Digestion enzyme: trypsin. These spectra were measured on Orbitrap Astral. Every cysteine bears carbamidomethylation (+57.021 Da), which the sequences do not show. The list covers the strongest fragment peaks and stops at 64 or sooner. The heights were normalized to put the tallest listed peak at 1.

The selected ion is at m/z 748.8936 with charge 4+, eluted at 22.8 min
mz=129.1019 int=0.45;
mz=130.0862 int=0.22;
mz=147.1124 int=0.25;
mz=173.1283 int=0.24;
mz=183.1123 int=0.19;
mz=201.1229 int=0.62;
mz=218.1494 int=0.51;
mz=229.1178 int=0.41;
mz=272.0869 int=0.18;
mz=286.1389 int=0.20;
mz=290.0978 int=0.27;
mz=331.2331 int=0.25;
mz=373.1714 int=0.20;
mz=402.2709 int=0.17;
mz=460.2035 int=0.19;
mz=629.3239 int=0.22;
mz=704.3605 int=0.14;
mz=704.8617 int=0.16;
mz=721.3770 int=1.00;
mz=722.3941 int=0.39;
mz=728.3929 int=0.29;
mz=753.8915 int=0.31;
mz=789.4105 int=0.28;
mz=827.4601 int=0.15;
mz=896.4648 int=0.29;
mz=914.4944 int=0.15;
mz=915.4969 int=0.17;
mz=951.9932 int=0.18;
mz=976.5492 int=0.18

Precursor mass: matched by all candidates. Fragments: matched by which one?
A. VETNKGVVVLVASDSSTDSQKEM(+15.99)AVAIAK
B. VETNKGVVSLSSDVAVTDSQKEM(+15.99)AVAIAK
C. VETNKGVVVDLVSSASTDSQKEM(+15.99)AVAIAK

Option B. For the b and y ions, the match counts are 10 for A, 14 for B and 10 for C.

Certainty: 0.99
Fragment annotation: 129.1019 y1-H2O; 130.0862 y1-NH3; 147.1124 y1; 201.1229 a2; 218.1494 y2; 229.1178 b2; 272.0869 int. SSD-H2O; 286.1389 int. DVA; 290.0978 int. SSD; 331.2331 y3; 373.1714 int. SDVA; 402.2709 y4; 629.3239 b6; 704.3605 y13++; 704.8617 y13++ iso1; 728.3929 b7; 753.8915 y14++; 789.4105 y15++; 827.4601 b8; 896.4648 y17++; 914.4944 b9; 915.4969 b9 iso1; 976.5492 y9